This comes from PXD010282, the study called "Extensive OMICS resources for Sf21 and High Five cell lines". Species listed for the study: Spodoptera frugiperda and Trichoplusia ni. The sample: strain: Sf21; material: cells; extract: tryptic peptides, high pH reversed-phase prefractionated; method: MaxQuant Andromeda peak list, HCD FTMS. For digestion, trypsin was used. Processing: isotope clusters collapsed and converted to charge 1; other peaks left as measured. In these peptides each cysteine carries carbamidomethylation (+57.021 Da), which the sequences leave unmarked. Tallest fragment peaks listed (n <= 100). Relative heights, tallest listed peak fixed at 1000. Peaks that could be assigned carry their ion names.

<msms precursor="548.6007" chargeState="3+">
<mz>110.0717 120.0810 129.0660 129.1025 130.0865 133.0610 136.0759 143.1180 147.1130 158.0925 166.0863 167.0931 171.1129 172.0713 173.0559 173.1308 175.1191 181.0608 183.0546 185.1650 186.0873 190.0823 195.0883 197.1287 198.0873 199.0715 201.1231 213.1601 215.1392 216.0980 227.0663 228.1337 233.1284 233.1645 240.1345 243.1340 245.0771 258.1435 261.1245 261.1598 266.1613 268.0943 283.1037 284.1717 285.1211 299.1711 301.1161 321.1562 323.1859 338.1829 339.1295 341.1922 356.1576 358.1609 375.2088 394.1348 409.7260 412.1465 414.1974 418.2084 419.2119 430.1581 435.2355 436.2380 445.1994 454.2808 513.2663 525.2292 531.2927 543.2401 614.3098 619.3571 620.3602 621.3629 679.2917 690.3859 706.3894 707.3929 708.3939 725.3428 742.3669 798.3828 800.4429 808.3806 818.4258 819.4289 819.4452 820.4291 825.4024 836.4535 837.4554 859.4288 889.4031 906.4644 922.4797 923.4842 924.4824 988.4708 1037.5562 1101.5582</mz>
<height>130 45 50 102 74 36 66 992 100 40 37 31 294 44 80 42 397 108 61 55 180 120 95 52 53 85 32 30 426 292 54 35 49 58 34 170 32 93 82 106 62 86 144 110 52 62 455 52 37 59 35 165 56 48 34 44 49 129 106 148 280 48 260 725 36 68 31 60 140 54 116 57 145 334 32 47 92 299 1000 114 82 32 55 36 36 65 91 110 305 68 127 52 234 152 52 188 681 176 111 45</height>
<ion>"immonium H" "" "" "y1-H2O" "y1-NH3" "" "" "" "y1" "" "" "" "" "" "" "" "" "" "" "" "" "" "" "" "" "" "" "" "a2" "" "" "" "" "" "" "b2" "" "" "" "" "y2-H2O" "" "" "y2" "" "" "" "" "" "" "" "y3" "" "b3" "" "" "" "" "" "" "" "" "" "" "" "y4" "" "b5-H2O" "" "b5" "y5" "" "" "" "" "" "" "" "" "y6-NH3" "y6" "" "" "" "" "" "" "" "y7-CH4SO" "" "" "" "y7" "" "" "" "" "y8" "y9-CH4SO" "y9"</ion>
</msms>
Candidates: {"IEDGQLVM[Oxidation]QCLGHK": "99%"}
Modified residues: oxidation on M8 | Elemental formula: C68H114N20O23S2 | Cleavages seen: 11 of 13 | From protein: Angio-associated migratory cell protein (LOC118273124, A0A2H1WXL3) | Position in protein: 97-110 | Measured neutral mass: 1642.780 Da | Order taken from the database: I1-E2, G4-Q5